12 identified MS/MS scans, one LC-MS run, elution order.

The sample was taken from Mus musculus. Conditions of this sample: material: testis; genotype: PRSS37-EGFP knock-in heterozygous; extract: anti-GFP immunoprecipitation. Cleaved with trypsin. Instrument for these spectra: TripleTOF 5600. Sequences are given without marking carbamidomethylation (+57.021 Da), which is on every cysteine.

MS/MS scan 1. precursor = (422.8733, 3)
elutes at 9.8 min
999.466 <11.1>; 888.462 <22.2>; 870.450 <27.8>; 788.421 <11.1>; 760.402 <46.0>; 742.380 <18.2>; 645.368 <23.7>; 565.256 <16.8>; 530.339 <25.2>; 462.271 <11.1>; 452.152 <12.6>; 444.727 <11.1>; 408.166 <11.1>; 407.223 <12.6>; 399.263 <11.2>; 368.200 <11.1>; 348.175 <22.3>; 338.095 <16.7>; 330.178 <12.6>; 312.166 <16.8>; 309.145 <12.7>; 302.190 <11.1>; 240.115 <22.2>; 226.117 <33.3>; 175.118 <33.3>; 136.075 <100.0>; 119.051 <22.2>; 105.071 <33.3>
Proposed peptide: YSQQDDNKIR, confident
Calculated mass: 1265.6000 Da; Precursor mass error: -1.5 ppm; Cleavages seen: 5 of 9; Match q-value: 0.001; Protein: Coiled-coil domain-containing protein 39 (Ccdc39, Q9D5Y1); Protein positions: 163-172; Residues whose order the peaks leave open: Y1-Q3, N7-I9
What each peak is:
* 136.075 = immonium Y
* 760.402 = y6
* 175.118 = y1
* 870.450 = y7-H2O
* 530.339 = y4
* 645.368 = y5
* 888.462 = y7
* 742.380 = y6-H2O
* 444.727 = y7++
* 999.466 = y8-NH3

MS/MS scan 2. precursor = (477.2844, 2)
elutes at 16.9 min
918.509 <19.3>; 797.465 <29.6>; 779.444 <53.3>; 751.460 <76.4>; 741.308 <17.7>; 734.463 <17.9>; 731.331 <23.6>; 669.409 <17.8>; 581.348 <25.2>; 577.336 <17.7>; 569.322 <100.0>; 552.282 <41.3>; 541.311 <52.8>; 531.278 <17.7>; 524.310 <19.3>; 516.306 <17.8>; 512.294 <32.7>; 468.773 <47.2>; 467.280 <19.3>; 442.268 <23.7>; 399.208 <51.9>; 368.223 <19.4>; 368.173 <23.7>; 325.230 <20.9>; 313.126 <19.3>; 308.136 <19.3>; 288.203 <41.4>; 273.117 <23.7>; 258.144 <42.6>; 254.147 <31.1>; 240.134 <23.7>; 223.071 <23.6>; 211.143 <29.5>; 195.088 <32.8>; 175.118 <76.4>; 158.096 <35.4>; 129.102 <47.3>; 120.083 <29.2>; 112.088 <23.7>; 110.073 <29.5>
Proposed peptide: RQGGLGPIR, confident
Calculated mass: 952.5566 Da; Precursor mass error: -2.5 ppm; Cleavages seen: 7 of 8; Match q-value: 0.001; Protein: Peroxiredoxin-4 (Prdx4, O08807); Protein positions: 168-176; Residues whose order the peaks leave open: none
What each peak is:
* 569.322 = b6
* 175.118 = y1
* 751.460 = a8
* 779.444 = b8
* 399.208 = b4
* 468.773 = precursor-NH3++
* 288.203 = y2
* 552.282 = b6-NH3
* 512.294 = b5
* 797.465 = y8
* 112.088 = immonium R-NH3
* 368.223 = y3-NH3
* 669.409 = y7

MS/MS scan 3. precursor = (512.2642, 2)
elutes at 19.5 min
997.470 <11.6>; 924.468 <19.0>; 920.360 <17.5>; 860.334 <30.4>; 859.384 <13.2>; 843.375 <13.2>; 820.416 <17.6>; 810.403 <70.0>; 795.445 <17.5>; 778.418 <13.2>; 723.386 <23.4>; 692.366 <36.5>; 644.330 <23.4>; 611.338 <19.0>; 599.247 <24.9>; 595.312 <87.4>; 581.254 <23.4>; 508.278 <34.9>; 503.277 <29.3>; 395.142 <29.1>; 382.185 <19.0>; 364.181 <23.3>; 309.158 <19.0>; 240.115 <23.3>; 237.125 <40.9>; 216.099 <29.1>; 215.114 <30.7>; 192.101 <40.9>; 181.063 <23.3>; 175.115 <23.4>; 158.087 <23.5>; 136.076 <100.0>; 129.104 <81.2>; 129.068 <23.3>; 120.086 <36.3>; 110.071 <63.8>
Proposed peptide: VNSQSYLGR, confident
Calculated mass: 1022.5145 Da; Precursor mass error: -0.6 ppm; Cleavages seen: 6 of 8; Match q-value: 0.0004; Protein: IQ domain-containing protein N (Iqcn, A0A1D5RMD1); Protein positions: 516-524; Residues whose order the peaks leave open: Y6-G8
What each peak is:
* 136.076 = immonium Y
* 595.312 = y5
* 810.403 = y7
* 508.278 = y4
* 215.114 = y2-NH3
* 175.115 = y1
* 723.386 = y6
* 364.181 = int. SYL
* 924.468 = y8

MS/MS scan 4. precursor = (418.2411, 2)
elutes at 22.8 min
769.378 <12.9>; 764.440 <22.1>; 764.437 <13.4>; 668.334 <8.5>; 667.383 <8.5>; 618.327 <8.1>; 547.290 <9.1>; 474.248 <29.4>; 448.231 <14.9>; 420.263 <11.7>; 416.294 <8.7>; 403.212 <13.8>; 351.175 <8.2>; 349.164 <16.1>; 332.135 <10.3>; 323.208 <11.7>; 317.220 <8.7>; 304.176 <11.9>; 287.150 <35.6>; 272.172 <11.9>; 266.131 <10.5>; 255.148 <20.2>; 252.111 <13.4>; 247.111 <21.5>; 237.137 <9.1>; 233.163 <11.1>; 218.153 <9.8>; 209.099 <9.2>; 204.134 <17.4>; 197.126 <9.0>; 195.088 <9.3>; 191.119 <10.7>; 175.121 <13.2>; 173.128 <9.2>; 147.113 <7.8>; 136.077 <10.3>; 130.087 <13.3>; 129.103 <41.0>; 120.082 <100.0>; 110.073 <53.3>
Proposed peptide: AKMTSVAK, probable; else DKQFVAK, unlikely
Calculated mass: 834.4633 Da; Precursor mass error: +5.2 ppm; Cleavages seen: 4 of 7; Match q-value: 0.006; Protein: Kcnj10 protein (Kcnj10, Q499F6); Protein positions: 60-67; Residues whose order the peaks leave open: K2-S5
What each peak is, assuming the first:
* 129.103 = y1-H2O
* 764.437 = y7
* 130.087 = y1-NH3
* 218.153 = y2
* 317.220 = y3
* 618.327 = b6
* 147.113 = y1

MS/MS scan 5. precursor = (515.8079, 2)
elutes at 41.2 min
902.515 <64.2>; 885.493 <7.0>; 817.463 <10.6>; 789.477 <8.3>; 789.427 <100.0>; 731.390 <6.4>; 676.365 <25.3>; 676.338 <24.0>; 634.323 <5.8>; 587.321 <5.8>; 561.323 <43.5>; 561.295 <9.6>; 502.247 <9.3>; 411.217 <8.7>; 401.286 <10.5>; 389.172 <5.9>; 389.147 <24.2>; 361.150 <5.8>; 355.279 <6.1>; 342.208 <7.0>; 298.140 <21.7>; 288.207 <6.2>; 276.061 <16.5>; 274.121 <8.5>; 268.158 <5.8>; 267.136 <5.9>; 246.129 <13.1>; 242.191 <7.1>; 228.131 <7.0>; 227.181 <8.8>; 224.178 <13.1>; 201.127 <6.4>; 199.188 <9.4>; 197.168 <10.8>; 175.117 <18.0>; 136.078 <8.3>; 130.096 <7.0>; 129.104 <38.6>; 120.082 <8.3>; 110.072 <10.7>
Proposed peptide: KLIDCILR, confident
Calculated mass: 1029.6005 Da; Precursor mass error: +0.7 ppm; Cleavages seen: 7 of 7; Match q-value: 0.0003; Protein: Tektin-4 (Tekt4, Q149S1); Protein positions: 280-287; Residues whose order the peaks leave open: none
What each peak is:
* 789.427 = y6
* 902.515 = y7
* 561.323 = y4
* 389.147 = int. IDC
* 676.338 = y5
* 175.117 = y1
* 224.178 = b2-H2O
* 246.129 = int. CI-CO
* 401.286 = y3
* 274.121 = int. CI
* 885.493 = y7-NH3
* 288.207 = y2

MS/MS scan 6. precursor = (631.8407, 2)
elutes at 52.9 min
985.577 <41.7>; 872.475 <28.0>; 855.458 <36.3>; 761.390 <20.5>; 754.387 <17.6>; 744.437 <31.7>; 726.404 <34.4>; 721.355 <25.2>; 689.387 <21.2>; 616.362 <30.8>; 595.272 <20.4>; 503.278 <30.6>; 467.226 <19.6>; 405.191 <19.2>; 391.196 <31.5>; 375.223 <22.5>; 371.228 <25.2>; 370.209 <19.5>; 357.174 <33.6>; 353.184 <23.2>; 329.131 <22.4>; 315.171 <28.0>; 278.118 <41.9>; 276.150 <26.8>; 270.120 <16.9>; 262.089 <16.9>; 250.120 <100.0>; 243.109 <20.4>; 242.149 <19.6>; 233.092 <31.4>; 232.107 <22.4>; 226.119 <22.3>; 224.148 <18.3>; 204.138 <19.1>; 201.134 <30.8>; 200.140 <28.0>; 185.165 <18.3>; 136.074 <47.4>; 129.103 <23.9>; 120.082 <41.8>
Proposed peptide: NYLQQLDQLK, confident
Calculated mass: 1261.6667 Da; Precursor mass error: +0.2 ppm; Cleavages seen: 5 of 9; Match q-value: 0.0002; Protein: Golgb1 protein (Golgb1, B2RWW2); Protein positions: 1825-1834; Residues whose order the peaks leave open: N1-Y2, D7-K10
What each peak is:
* 250.120 = a2
* 136.074 = immonium Y
* 278.118 = b2
* 985.577 = y8
* 855.458 = y7-NH3
* 726.404 = y6-H2O
* 357.174 = int. QLD
* 744.437 = y6
* 391.196 = b3
* 616.362 = y5
* 503.278 = y4
* 872.475 = y7
* 371.228 = y3-NH3
* 129.103 = y1-H2O
* 242.149 = int. LQ
* 370.209 = int. LQQ

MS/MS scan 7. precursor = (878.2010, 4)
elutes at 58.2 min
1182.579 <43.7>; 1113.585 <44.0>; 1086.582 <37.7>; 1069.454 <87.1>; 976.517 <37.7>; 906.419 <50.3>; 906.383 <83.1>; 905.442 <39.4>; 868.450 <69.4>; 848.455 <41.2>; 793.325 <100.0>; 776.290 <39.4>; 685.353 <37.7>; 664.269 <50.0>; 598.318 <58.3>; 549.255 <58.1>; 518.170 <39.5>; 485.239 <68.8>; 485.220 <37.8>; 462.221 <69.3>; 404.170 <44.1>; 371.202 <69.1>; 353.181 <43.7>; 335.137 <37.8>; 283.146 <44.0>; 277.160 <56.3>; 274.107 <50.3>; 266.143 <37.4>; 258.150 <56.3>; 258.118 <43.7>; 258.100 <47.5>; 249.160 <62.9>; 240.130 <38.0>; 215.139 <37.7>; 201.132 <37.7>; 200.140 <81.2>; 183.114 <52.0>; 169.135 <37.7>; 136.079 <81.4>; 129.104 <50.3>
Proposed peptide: NIQELIHGAHTGKPVSSSASVTIIYIEDSGEEK, probable
Calculated mass: 3508.7686 Da; Precursor mass error: +1.8 ppm; Cleavages seen: 11 of 32; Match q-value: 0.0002; Protein: Structural maintenance of chromosomes protein 1B (Smc1b, Q920F6); Protein positions: 60-92; Residues whose order the peaks leave open: N1-E4, I6-H7, G8-A9, T11-I24, G30-K33
What each peak is:
* 793.325 = y7
* 1069.454 = y9
* 200.140 = a2
* 462.221 = y4
* 485.239 = b4
* 598.318 = b5
* 549.255 = y5
* 258.150 = y2-H2O
* 129.104 = y1-H2O
* 906.419 = y8
* 664.269 = y6
* 1113.585 = b10
* 848.455 = b7
* 776.290 = y7-NH3
* 905.442 = y17-H2O++
* 215.139 = int. TI
* 976.517 = b9

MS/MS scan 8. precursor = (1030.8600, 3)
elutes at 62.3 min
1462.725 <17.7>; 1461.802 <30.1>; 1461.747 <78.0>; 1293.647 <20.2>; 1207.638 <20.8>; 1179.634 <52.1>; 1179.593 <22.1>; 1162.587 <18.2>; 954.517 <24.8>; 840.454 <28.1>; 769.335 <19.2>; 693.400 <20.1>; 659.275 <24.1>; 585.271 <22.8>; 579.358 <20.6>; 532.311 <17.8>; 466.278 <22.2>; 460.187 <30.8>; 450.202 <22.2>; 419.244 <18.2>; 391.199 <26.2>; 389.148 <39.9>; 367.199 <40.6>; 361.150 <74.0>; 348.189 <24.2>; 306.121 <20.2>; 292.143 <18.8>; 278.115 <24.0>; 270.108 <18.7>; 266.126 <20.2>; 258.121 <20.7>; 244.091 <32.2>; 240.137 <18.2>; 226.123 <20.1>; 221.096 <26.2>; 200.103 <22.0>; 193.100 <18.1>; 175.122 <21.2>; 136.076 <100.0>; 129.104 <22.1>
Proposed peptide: EGGYAQALALYVQHGAPANPQNFNIYKR, probable
Calculated mass: 3089.5472 Da; Precursor mass error: +3.6 ppm; Cleavages seen: 10 of 27; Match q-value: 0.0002; Protein: Intraflagellar transport protein 172 homolog (Ift172, Q6VH22); Protein positions: 1456-1483; Residues whose order the peaks leave open: E1-G3, Y4-A7, L8-A16, P17-A18, P20-Q21, N22-F23, Y26-K27
What each peak is:
* 136.076 = immonium Y
* 1461.747 = y12
* 1179.634 = y9
* 389.148 = b4-H2O
* 244.091 = b3
* 460.187 = b5-H2O
* 391.199 = int. YVQ
* 954.517 = y7
* 348.189 = int. ALY
* 659.275 = b7-H2O
* 466.278 = y3
* 200.103 = int. AQ
* 175.122 = y1
* 1207.638 = y21++
* 579.358 = y4
* 266.126 = int. QH
* 1293.647 = y10
* 693.400 = y5
* 1162.587 = y9-NH3

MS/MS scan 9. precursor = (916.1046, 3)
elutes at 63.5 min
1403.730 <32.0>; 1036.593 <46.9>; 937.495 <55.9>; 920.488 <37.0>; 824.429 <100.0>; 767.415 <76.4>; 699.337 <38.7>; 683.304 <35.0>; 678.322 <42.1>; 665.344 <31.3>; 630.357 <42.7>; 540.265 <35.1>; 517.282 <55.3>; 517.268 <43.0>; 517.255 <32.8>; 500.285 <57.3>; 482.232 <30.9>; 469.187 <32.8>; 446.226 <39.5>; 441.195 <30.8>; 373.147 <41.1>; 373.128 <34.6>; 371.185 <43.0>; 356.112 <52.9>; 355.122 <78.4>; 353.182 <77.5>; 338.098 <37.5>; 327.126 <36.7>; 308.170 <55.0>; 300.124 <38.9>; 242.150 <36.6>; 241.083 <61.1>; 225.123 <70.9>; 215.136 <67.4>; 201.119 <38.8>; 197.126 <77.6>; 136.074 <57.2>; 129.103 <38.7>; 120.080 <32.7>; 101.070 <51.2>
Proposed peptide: ELQEDIQSM[+15.9949]ENTFEVIGHLANNAK, probable
Calculated mass: 2745.2916 Da; Precursor mass error: +0.1 ppm; Cleavages seen: 7 of 23; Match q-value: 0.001; Protein: Coiled-coil domain-containing protein 39 (Ccdc39, Q9D5Y1); Protein positions: 749-772; Residues whose order the peaks leave open: E1-Q3, E4-E14, V15-I16, N21-K24
What each peak is:
* 824.429 = y8
* 353.182 = b3-H2O
* 767.415 = y7
* 225.123 = b2-H2O
* 215.136 = a2
* 308.170 = int. IGH
* 101.070 = immonium Q
* 1036.593 = y10
* 517.268 = y5
* 371.185 = b3
* 630.357 = y6
* 446.226 = y4
* 201.119 = y2-NH3
* 920.488 = y9-NH3
* 120.080 = immonium F
* 482.232 = b4-H2O

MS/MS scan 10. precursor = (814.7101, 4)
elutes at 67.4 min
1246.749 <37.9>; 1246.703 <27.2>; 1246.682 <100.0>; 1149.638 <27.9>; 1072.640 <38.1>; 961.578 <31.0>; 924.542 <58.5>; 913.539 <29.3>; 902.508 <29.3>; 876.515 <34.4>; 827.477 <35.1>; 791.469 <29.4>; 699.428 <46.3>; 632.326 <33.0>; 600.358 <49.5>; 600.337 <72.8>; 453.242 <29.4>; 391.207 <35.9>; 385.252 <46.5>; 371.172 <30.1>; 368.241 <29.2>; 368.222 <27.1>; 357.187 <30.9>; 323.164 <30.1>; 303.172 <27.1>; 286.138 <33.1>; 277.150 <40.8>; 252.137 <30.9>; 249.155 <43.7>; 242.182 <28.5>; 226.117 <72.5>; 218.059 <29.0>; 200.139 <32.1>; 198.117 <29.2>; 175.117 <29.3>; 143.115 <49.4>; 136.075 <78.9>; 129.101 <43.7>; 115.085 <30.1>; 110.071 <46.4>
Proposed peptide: AVLDGLLHGLTVPQLPFHTPPGAPQVSQPLR, probable
Calculated mass: 3254.7928 Da; Precursor mass error: +5.7 ppm; Cleavages seen: 8 of 30; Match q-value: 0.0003; Protein: Serine/threonine-protein kinase 36 (Stk36, Q69ZM6); Protein positions: 618-648; Residues whose order the peaks leave open: A1-T19, P21-A23, S27-Q28, P29-L30
What each peak is:
* 1246.682 = y12
* 600.337 = y5
* 226.117 = int. PGA
* 924.542 = y8
* 143.115 = a2
* 385.252 = y3
* 110.071 = immonium H
* 699.428 = y6
* 827.477 = y7
* 286.138 = int. LDG
* 175.117 = y1
* 1149.638 = y11
* 368.222 = y3-NH3

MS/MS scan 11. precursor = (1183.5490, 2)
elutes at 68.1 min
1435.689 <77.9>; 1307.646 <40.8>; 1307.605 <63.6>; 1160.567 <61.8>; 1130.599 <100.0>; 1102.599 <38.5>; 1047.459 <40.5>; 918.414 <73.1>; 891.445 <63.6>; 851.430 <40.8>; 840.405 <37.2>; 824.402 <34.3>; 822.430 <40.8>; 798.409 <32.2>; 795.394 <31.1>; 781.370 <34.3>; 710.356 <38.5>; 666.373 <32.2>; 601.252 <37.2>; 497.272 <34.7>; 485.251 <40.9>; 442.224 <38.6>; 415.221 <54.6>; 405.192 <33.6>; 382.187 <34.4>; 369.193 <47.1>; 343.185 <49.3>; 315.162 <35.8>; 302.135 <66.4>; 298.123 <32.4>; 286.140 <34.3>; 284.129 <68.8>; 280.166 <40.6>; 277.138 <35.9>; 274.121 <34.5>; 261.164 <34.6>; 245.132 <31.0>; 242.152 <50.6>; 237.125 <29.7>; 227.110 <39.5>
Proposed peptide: DSVIQECVQFLEHCEIFGR, probable
Calculated mass: 2365.0831 Da; Precursor mass error: +0.1 ppm; Cleavages seen: 8 of 18; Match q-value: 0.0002; Protein: Intraflagellar transport protein 70A2 (Ift70a2, A2AKQ8); Protein positions: 605-623; Residues whose order the peaks leave open: D1-V3, Q5-V8, C14-R19
What each peak is:
* 1435.689 = y11
* 918.414 = y7
* 284.129 = b3-H2O
* 302.135 = b3
* 1307.605 = y10
* 1160.567 = y9
* 415.221 = b4
* 1047.459 = y8
* 781.370 = y6

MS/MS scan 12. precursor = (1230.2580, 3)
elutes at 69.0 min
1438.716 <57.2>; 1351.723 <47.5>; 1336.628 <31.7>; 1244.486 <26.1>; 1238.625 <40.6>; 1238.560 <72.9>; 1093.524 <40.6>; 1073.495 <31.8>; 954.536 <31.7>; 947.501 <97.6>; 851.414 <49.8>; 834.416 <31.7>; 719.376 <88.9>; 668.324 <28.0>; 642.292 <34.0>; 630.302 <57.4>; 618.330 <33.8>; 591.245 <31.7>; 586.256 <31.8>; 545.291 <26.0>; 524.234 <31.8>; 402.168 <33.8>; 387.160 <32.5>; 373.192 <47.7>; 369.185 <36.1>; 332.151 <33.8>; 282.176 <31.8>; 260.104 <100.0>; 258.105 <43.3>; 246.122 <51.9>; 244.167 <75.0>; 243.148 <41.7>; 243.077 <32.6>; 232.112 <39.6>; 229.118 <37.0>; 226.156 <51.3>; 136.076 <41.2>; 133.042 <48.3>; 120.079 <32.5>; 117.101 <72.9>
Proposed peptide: VCLQEGDENPRDFTTLFDLSIYQLDTTCLPK, probable
Calculated mass: 3687.7437 Da; Precursor mass error: +2.3 ppm; Cleavages seen: 10 of 30; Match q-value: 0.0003; Protein: Intraflagellar transport protein 52 homolog (Ift52, Q62559); Protein positions: 276-306; Residues whose order the peaks leave open: V1-C2, Q4-E5, G6-L19, S20-I21, Y22-Q23, T27-L29, P30-K31
What each peak is:
* 260.104 = b2
* 947.501 = y8
* 719.376 = y6
* 244.167 = y2
* 630.302 = b5
* 1438.716 = y12
* 226.156 = y2-H2O
* 373.192 = b3
* 136.076 = immonium Y
* 1238.625 = y10
* 232.112 = a2
* 229.118 = int. DL
* 618.330 = y5
* 120.079 = immonium F
* 834.416 = y7